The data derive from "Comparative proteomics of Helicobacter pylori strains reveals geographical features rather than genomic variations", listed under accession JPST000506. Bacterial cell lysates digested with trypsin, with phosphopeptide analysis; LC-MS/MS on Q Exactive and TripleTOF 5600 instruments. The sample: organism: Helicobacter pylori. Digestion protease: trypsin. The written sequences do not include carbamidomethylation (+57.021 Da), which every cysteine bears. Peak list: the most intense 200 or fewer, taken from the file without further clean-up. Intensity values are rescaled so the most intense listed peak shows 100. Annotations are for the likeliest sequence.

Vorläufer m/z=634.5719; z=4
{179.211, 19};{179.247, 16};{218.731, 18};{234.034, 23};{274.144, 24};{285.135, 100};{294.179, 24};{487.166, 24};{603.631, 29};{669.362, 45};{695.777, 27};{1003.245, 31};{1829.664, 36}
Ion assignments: 285.135: b2, 669.362: y5, 294.179: y2
Candidate peptides: {"FHPIKEDFDFLTTGAFEVFFK": "60%"}